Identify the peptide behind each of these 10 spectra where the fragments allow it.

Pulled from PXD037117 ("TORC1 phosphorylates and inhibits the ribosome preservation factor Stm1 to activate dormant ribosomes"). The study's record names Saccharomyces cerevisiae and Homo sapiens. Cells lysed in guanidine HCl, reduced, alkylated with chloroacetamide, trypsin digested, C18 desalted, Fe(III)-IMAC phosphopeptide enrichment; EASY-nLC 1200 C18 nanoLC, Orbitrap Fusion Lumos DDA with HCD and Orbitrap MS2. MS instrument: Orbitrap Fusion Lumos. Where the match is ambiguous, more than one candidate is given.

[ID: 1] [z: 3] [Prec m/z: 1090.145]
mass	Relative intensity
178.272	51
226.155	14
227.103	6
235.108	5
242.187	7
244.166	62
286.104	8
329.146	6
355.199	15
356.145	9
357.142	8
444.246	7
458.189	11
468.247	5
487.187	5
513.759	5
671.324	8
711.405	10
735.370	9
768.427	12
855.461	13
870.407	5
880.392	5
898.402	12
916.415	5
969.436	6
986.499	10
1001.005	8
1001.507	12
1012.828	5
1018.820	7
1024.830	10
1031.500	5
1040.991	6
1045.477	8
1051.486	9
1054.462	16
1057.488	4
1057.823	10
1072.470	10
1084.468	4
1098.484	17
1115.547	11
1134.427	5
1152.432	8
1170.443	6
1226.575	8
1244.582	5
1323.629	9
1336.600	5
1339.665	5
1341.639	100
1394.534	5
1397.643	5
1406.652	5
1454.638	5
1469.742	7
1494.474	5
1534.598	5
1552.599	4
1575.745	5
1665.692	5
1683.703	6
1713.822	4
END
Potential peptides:
  ESSATS[+79.9663]SQRSS[+79.9663]PYGTLKPEEMSGPGLAEPK (unlikely)
  ESSATSS[+79.9663]QRSS[+79.9663]PYGTLKPEEMSGPGLAEPK (unlikely)
  ESS[+79.9663]ATSSQRSS[+79.9663]PYGTLKPEEMSGPGLAEPK (unlikely)
  ESSATSSQRS[+79.9663]S[+79.9663]PYGTLKPEEMSGPGLAEPK (unlikely)
The peaks do not settle the modification site.
Ion assignments (best match):
1341.64: y13
244.17: y2
355.20: y3-H2O
226.16: y2-H2O
855.46: y9
1001.51: y19++ isotope
768.43: y8
1115.55: y11
458.19: b5-H2O
1057.82: prec-H3PO4+++ isotope
711.41: y7
986.50: y10
1323.63: y13-H2O
735.37: y14++
356.15: internal PEE
1226.58: y12-H2O
1001.01: y19++
286.10: b3-H2O
671.32: y13++
357.14: b4-H2O
1469.74: y14
242.19: internal LK
444.25: y4
1170.44: b11-H3PO4
227.10: internal PE
468.25: internal PGLAE
1244.58: y12
916.42: b9-H3PO4
487.19: internal PEEM
1057.49: prec-H3PO4+++

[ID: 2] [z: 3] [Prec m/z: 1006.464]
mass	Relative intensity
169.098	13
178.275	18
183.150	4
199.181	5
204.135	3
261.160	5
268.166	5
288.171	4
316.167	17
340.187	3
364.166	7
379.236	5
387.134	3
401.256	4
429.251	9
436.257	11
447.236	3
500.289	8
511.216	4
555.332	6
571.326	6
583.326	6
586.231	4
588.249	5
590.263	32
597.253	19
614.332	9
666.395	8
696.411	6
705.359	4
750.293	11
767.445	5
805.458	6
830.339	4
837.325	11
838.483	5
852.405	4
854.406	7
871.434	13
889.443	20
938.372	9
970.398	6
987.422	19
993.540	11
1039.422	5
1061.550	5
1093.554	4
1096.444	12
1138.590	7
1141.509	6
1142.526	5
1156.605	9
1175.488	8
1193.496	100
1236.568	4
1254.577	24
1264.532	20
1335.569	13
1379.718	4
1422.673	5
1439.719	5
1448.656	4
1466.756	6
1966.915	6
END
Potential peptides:
  QEPSS[+79.9663]PPLAPGLPAFLAAPGTTSC[+57.0215]PEC[+57.0215]GK (likely)
  QEPS[+79.9663]SPPLAPGLPAFLAAPGTTSC[+57.0215]PEC[+57.0215]GK (unlikely)
The peaks do not settle the modification site.
Ion assignments (best match):
1193.50: y11
590.26: y5
1254.58: b12
889.44: b9-H3PO4
1264.53: y12
597.25: y11++
987.42: b9
316.17: internal PAF
169.10: internal AP
1335.57: y13
1096.44: y10
750.29: y6
436.26: internal PLAPG
837.33: y7
429.25: internal LPAF
938.37: y8
1175.49: y11-H2O
500.29: internal PAFLA
364.17: y3
583.33: internal PGLPAF
970.40: b9-NH3
571.33: internal PAFLAA
268.17: internal PGL
1039.42: y9
588.25: y11-H2O++
379.24: internal PPLA
261.16: internal FL
1422.67: b14
511.22: b5-H3PO4
1236.57: b12-H2O
1448.66: y14
204.14: y2
387.13: internal C[+57.0215]PE

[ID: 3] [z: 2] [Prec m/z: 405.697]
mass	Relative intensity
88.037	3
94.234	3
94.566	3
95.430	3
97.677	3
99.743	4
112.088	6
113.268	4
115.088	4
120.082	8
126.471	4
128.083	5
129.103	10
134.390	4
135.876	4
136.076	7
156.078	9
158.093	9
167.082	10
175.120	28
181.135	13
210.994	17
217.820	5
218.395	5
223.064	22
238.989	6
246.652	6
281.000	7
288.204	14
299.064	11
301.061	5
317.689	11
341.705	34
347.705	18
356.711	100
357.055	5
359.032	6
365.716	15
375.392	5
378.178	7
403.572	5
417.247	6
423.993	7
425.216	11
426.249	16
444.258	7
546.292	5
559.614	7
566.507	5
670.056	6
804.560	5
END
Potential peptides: unassigned

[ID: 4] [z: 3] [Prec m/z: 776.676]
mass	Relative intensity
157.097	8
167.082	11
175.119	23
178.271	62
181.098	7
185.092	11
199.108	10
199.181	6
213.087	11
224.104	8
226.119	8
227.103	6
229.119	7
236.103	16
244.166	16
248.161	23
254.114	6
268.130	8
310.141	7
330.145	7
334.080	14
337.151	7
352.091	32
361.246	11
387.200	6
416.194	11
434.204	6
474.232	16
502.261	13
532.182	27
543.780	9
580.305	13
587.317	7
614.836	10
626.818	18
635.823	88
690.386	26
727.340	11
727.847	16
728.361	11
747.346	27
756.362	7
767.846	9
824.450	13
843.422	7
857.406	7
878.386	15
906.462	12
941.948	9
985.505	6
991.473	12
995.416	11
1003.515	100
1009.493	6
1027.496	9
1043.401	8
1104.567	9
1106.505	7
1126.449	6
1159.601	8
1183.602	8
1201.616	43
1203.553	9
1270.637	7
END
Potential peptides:
  EAFAQRPS[+79.9663]SAPDLMC[+57.0215]LSPDR (possible)
  EAFAQRPSS[+79.9663]APDLMC[+57.0215]LSPDR (possible)
The peaks do not settle the modification site.
Ion assignments (best match):
747.35: y6
175.12: y1
474.23: y4
878.39: y7
991.47: y8
1203.55: y10
941.95: y17-H3PO4++
1027.50: b10-H3PO4
1106.51: y9
587.32: y5
330.15: b3-H2O
387.20: y3

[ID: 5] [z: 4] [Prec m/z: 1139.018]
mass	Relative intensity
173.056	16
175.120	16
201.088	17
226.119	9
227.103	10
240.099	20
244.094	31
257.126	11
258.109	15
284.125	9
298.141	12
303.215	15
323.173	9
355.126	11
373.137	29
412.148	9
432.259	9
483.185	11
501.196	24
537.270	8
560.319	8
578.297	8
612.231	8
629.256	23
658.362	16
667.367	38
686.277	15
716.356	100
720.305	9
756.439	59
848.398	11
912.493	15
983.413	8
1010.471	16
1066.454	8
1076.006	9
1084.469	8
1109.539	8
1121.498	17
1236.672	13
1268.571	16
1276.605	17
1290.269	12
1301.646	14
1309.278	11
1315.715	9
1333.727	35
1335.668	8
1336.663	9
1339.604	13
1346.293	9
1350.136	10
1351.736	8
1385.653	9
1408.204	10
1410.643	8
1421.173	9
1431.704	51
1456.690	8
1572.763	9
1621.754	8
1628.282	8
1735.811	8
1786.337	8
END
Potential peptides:
  DGAEQQGPEATVEEAEAAAFGSEKPQSMFEPPQVSS[+79.9663]PVQEKR (likely)
  DGAEQQGPEATVEEAEAAAFGSEKPQSMFEPPQVS[+79.9663]SPVQEKR (unlikely)
The peaks do not settle the modification site.
Ion assignments (best match):
716.36: y12++
756.44: y6
1431.70: y12
667.37: y12-H3PO4++
1333.73: y12-H3PO4
244.09: b3
373.14: b4
501.20: b5
629.26: b6
240.10: internal EQ-H2O
1276.61: y22++
201.09: internal AE
1010.47: y8
175.12: y1
173.06: b2
686.28: b7
303.22: y2
912.49: y8-H3PO4
258.11: internal EQ
1236.67: y11-H3PO4
298.14: internal PEA
257.13: internal QQ
483.19: b5-H2O
355.13: b4-H2O
227.10: internal PE
1350.14: y23++
1336.66: y24-H3PO4++
1421.17: y25++
284.13: internal GPE
226.12: internal PQ
1385.65: y24++
1076.01: y18++
432.26: y3
720.31: internal PQSMFE
323.17: internal PPQ
1084.47: b11
1109.54: y9
560.32: y4
612.23: b6-NH3
1066.45: b11-H2O
983.41: b10
1456.69: y26++

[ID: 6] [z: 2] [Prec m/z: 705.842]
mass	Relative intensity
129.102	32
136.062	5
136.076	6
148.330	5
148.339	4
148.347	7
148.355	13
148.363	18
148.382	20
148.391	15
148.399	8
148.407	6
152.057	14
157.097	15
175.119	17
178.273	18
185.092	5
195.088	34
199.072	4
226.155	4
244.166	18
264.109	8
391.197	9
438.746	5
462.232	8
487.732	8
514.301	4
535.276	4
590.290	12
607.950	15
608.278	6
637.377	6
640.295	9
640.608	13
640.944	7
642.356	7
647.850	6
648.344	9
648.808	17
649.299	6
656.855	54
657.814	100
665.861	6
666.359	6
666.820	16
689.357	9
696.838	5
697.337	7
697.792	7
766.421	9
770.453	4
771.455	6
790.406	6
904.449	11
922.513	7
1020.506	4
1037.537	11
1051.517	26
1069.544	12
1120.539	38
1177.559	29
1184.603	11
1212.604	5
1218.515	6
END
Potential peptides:
  KFDGVEGPRT[+79.9663]PK (confident)
Bond coverage: 2 of 11
Ion assignments:
656.86: prec-H3PO4++
129.10: y1-H2O
244.17: y2
1069.54: b10-H3PO4
1037.54: y10-H3PO4
1184.60: y11-H3PO4
391.20: b3
766.42: y7-H3PO4
697.34: prec-NH3++
922.51: y9-H3PO4
637.38: y6-H3PO4
696.84: prec-H2O++
535.28: b10-H3PO4++
226.16: y2-H2O
1020.51: y9

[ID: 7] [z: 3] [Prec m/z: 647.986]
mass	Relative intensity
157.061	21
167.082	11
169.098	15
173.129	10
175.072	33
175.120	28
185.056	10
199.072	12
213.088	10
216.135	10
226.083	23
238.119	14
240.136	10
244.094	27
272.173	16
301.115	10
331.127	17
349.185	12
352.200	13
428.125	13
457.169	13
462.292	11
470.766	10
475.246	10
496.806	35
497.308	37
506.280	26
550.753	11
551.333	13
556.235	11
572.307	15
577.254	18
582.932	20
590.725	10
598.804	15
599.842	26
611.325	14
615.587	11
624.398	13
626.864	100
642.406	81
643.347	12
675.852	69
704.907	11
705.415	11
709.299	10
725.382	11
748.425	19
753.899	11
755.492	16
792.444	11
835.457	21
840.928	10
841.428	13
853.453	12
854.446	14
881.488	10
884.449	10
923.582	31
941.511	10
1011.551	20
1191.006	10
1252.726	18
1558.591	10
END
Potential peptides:
  SSSSSGVPYS[+79.9663]PAIPNKRK (confident)
Bond coverage: 8 of 17
Ion assignments:
626.86: y11-H3PO4++
642.41: y5
675.85: y11++
497.31: y9-H3PO4++ isotope
496.81: y9-H3PO4++
175.07: b2
923.58: y8
244.09: b3-H2O
835.46: y16-H3PO4++
157.06: b2-H2O
748.43: y14-H3PO4++
1252.73: y11-H3PO4
331.13: b4-H2O
755.49: y6
169.10: internal PA
841.43: y15++ isotope
428.13: internal PYS[+79.9663]
753.90: y13++
462.29: y8++
705.42: y13-H3PO4++ isotope
704.91: y13-H3PO4++
725.38: y12++
709.30: internal PYS[+79.9663]PAI
840.93: y15++
884.45: y16++

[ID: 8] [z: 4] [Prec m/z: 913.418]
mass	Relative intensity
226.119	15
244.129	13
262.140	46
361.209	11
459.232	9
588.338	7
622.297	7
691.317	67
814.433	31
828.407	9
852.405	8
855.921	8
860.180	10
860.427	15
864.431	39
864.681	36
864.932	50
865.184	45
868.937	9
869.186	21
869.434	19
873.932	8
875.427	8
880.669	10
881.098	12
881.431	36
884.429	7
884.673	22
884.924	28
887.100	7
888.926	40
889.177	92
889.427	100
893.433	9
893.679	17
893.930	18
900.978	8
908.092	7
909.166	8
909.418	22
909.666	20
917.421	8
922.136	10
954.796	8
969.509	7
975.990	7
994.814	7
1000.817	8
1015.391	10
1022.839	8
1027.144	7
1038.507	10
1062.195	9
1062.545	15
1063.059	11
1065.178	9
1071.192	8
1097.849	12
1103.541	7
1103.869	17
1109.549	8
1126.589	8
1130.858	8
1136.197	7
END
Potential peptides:
  TSNRYS[+79.9663]PESQAQSVHHQRPGSRVS[+79.9663]PENLVDK (likely)
  TSNRYS[+79.9663]PESQAQSVHHQRPGS[+79.9663]RVSPENLVDK (unlikely)
The peaks do not settle the modification site.
Ion assignments (best match):
889.43: prec-H3PO4++++ 2nd isotope
889.18: prec-H3PO4++++ isotope
691.32: b6-H3PO4
262.14: y2
888.93: prec-H3PO4++++
881.43: y15++
814.43: y7
909.42: prec-NH3++++ isotope
909.67: prec-NH3++++ 2nd isotope
244.13: y2-H2O
361.21: y3
1015.39: b8
459.23: b4
954.80: y25+++
1126.59: y20-H3PO4++
900.98: y16-H3PO4++
917.42: b8-H3PO4
909.17: prec-NH3++++
622.30: b5
969.51: y17-H3PO4++
588.34: y5

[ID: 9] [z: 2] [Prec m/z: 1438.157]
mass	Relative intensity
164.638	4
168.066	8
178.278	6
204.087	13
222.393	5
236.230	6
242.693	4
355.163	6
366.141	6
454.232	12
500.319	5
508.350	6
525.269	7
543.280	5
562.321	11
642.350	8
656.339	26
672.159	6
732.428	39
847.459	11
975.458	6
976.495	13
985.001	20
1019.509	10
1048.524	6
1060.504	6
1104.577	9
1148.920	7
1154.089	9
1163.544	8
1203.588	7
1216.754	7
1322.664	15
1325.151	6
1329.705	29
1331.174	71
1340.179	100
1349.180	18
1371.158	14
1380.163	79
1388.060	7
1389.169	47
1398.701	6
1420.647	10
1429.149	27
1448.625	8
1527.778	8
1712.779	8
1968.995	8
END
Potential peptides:
  ESGVVAVS[+79.9663]PEKSES[+79.9663]PQKEDGLSSQLK (probable)
  ESGVVAVS[+79.9663]PEKS[+79.9663]ESPQKEDGLSSQLK (unlikely)
The peaks do not settle the modification site.
Bond coverage: 8 of 25
Ion assignments (best match):
1389.17: prec-H3PO4++
732.43: y7
1329.71: y12
1429.15: prec-H2O++
985.00: y18-H3PO4++
976.50: y9
454.23: b5-H2O
562.32: y5
847.46: y8
1527.78: y14-H3PO4
1969.00: y18-H3PO4
1163.54: b11
1448.63: b14-H3PO4
642.35: b7
1712.78: y15
525.27: b6-H2O
355.16: b4-H2O
543.28: b6

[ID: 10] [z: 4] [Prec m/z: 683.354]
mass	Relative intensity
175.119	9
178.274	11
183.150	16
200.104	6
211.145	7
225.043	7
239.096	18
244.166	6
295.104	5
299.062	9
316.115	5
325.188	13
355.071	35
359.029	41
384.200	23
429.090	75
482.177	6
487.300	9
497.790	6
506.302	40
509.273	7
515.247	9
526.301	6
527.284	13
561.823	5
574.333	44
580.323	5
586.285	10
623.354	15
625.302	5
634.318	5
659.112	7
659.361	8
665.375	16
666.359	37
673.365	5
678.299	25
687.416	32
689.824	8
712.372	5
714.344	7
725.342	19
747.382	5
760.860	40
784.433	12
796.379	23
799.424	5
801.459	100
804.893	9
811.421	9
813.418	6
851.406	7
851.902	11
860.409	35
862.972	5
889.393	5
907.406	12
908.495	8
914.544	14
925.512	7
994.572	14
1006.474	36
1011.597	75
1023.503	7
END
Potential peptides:
  RGTS[+79.9663]PVTQVKDEAAAQPLNLSSRPK (likely)
  RGT[+79.9663]SPVTQVKDEAAAQPLNLSSRPK (unlikely)
The peaks do not settle the modification site.
Ion assignments (best match):
801.46: y7
1011.60: y9
574.33: y5
506.30: y9++
760.86: b14++
1006.47: b9
860.41: b16++
687.42: y6
678.30: b6
796.38: b15++
384.20: b4-H3PO4
725.34: b13++
183.15: internal PL-CO
914.54: y8
994.57: y9-NH3
325.19: internal PLN
907.41: b8
784.43: y7-NH3
851.90: b16-NH3++
811.42: b16-H3PO4++
487.30: y4
908.50: b9-H3PO4
689.82: b12++
851.41: b16-H2O++
211.15: internal PL
200.10: internal AQ
497.79: y9-NH3++
244.17: y2
482.18: b4
561.82: y10-NH3++
316.12: internal DEA
862.97: y16++
625.30: b11++
580.32: b6-H3PO4
889.39: b8-H2O